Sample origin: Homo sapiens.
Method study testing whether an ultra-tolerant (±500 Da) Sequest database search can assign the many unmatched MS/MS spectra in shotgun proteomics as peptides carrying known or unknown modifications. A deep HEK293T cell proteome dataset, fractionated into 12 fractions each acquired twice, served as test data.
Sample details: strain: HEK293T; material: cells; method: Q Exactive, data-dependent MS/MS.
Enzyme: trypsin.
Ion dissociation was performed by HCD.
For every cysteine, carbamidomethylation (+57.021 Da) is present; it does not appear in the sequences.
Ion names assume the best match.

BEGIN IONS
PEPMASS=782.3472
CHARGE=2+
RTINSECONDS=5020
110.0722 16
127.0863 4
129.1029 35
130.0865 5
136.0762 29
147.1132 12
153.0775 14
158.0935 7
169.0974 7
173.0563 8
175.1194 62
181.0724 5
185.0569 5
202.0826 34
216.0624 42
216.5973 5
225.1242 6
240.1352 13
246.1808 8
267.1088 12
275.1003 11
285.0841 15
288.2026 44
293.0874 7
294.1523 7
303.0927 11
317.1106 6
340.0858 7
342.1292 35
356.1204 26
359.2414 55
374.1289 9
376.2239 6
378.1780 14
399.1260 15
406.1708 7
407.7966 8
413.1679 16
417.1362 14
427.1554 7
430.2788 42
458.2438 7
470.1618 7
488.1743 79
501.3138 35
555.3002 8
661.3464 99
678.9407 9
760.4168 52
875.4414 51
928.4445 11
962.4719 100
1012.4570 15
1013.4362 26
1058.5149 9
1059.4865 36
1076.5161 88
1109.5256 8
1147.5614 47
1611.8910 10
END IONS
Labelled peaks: [(175.1194, "y1"), (288.2026, "y2"), (359.2414, "y3"), (430.2788, "y4"), (501.3138, "y5"), (661.3464, "y6"), (760.4168, "y7"), (875.4414, "y8"), (962.4719, "y9"), (1076.5161, "y10"), (1147.5614, "y11"), (216.0624, "b2"), (303.0927, "b3"), (417.1362, "b4"), (488.1743, "b5"), (158.0935, "y1-NH3"), (1058.5149, "y10-H2O"), (1059.4865, "y10-NH3"), (285.0841, "b3-H2O"), (399.1260, "b4-H2O"), (470.1618, "b5-H2O"), (275.1003, "a3"), (202.0826, "internal SN"), (317.1106, "internal DSN")]
Possible peptides:
- [Carbamyl]-GDSNANSDVCAAALR, probability 0.99
Elemental formula: C59H98N22O26S | Precursor error: +3.5 ppm | Share of listed intensity explained: 69% | Protein: Proline-, glutamic acid- and leucine-rich protein 1 (PELP1, Q8IZL8) | Position in protein: 513-527 | Taxon: Homo sapiens | Observed mass: 1562.680 Da